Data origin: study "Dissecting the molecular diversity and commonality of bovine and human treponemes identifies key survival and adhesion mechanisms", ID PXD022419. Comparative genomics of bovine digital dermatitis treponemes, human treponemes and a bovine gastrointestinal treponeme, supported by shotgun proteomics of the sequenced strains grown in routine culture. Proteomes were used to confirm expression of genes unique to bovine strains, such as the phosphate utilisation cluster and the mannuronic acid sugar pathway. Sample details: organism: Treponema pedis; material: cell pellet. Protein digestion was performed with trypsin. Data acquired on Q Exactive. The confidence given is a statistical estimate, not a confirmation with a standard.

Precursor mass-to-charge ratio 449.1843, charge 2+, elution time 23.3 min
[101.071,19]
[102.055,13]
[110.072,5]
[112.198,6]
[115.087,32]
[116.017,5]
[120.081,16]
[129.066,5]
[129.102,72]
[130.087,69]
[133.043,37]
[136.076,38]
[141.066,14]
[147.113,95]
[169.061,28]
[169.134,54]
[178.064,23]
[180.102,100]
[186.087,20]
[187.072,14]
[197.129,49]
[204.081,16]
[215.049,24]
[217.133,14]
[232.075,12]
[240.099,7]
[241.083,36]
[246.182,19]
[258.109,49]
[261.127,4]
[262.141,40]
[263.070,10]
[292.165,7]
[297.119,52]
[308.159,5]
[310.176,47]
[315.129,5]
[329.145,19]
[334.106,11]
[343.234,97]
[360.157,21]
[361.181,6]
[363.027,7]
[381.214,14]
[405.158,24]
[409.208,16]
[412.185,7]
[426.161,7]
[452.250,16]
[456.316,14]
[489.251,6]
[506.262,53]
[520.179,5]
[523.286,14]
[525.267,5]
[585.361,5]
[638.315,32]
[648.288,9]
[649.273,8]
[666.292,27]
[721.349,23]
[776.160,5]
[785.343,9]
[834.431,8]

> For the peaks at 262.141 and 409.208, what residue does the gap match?
gap=147.067; residue=phenylalanine (F); residue mass=147.068

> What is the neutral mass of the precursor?
Subtract 1.00728 from the m/z and multiply the result by 2: 896.354 Da.

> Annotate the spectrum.
147.113 [y(1)] | 262.141 [y(2)] | 409.208 [y(3)] | 506.262 [y(4)] | 666.292 [y(5)] | 232.075 [b(2)] | 129.102 [y(1)-H2O] | 130.087 [y(1)-NH3] | 648.288 [y(5)-H2O] | 649.273 [y(5)-NH3] | 204.081 [a(2)] | 360.157 [internal PFD] | 405.158 [internal C(+57.02)PF] | 120.081 [imm(F)] | 133.043 [imm(C(cam))]

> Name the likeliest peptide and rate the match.
AC(+57.02)C(+57.02)PFDK (prob. 99%)
Further peaks fit a co-eluting peptide: LM(+15.99)DAAAYK/2 at m/z 449.72, with 261.127 [b(2)] | 310.176 [y(2)] | 381.214 [y(3)] | 452.250 [y(4)] | 523.286 [y(5)] | 638.315 [y(6)]